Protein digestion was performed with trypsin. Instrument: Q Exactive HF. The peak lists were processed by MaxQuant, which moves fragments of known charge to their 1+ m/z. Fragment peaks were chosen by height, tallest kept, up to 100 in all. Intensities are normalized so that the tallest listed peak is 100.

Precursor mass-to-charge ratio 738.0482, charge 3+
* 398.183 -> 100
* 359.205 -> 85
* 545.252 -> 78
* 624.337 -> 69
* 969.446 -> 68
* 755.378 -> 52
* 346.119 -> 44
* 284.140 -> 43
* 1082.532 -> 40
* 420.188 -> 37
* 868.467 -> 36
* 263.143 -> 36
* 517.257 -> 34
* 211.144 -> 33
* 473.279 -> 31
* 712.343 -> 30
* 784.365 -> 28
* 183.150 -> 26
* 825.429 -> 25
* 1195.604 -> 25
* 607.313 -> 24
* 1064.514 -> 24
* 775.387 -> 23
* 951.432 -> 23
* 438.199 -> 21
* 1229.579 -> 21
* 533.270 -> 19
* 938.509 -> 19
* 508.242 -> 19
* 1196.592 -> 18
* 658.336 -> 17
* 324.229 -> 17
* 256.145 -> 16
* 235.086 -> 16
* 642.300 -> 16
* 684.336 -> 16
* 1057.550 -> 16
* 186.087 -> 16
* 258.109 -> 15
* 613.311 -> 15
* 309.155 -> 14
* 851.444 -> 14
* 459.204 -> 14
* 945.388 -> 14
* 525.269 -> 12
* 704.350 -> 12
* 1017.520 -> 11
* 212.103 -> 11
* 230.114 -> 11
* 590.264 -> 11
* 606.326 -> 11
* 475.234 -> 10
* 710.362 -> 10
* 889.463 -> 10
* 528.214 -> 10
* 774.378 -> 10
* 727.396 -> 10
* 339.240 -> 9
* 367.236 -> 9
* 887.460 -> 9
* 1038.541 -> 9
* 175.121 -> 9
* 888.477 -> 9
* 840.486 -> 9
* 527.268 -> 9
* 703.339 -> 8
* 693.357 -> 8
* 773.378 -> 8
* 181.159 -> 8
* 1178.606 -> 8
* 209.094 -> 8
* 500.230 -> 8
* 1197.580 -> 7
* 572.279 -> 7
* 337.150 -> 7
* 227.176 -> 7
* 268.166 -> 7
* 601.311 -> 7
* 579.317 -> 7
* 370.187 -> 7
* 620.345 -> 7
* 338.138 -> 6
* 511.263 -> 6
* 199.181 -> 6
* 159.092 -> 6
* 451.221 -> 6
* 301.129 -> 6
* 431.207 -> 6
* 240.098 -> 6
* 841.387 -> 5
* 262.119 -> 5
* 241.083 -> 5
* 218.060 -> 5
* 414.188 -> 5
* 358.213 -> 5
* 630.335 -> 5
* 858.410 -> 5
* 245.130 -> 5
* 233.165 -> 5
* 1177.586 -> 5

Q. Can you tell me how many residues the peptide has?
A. It contains 19 residues.

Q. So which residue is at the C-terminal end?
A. Methionine, symbol M.

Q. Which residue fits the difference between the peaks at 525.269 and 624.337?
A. Spacing 99.068 -> valine (V), residue mass 99.068.

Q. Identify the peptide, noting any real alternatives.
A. QEPLGVC[Carbamidomethyl]GQIIPWNFPLLM, firm, 99%

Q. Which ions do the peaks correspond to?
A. immonium W (159.092), a_2 (230.114), b_2-18 (240.098), b_2-17 (241.083), y_2-18 (245.130), b_2 (258.109), y_2 (263.143), int(PLG) (268.166), int(IIP) (324.229), b_3-18 (337.150), b_3-17 (338.138), int(C[Carbamidomethyl]GQ) (346.119), y_3-18 (358.213), int(PLGV) (367.236), int(PWN) (398.183), b_4-17 (451.221), int(C[Carbamidomethyl]GQI) (459.204), y_4 (473.279), b_5-17 (508.242), int(IPWN) (511.263), b_5 (525.269), int(PLGVC[Carbamidomethyl]) (527.268), int(PWNF) (545.252), b_6-18 (606.326), b_6-17 (607.313), y_5 (620.345), b_6 (624.337), int(PWNFP) (642.300), b_7 (784.365), b_8 (841.387), b_9-18 (951.432), b_9 (969.446), y_8 (1017.520), b_10-18 (1064.514), b_10 (1082.532), b_11-18 (1177.586), b_11-17 (1178.606), b_11 (1195.604)

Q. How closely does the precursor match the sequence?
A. The theoretical value, m/z 738.0480, yields a relative error of +0.3 ppm.

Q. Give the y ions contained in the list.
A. y2, y4, y5 and y8.

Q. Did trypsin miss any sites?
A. None present.